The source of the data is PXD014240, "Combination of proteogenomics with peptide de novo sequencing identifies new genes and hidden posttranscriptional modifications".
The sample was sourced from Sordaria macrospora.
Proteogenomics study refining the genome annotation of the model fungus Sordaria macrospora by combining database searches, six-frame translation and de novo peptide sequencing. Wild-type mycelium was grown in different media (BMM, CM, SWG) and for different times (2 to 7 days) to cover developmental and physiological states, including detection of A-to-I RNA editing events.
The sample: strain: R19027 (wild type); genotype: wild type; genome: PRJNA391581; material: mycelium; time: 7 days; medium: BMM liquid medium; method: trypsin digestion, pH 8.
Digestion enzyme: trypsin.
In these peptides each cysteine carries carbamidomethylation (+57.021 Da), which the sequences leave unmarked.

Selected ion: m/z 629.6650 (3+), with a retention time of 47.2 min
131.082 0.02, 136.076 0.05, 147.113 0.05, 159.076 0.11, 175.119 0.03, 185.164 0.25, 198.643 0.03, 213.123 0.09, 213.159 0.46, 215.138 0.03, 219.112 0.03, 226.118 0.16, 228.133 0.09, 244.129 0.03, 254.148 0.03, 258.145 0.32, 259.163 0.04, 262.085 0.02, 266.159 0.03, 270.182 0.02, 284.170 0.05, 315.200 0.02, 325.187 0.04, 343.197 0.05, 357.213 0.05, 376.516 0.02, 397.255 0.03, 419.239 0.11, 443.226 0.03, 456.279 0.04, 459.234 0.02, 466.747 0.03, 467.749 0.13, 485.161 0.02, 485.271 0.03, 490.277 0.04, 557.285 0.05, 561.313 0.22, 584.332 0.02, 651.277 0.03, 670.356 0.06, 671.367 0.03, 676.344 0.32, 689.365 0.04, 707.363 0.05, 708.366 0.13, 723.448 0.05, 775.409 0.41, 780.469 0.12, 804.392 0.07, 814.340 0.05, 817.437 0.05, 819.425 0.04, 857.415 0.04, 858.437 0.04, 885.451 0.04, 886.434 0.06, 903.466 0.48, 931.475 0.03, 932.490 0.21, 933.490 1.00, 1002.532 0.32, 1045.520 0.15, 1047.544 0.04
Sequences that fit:
1. DKVIQGSEVNFLCIHK (0.90)
Modified residues: only the fixed ones | Molecular formula: C83H135N23O25S | Precursor mass error: +0.6 ppm | Share of listed intensity explained: 10% | Backbone bonds with an ion: 10 of 15 | Protein: Glycylpeptide N-tetradecanoyltransferase (SMACR_07452, A0A8S8ZCQ8) | Position in protein: 282-297 | Residues whose order the peaks leave open: D1-K2, G6-V9, F11-L12
Ions assigned:
  147.113 y1+
  226.118 b2-H2O+
  244.129 b2+
  266.159 y2-H2O+
  284.170 y2+
  315.200 a3+
  325.187 b3-H2O+
  343.197 b3+
  397.255 y3+
  456.279 b4+
  557.285 y4+
  584.332 b5+
  817.437 y6+
  931.475 y7+
Likely co-fragmented peptide: SAVVQVDAAPFR/2 at m/z 630.34, with b2+ 159.076, y1+ 175.119, b3+ 258.145, b4+ 357.213, y3+ 419.239, b5+ 485.271, y4+ 490.277, y5+ 561.313, y6+ 676.344, y7+ 775.409, y8+ 903.466, y9+ 1002.532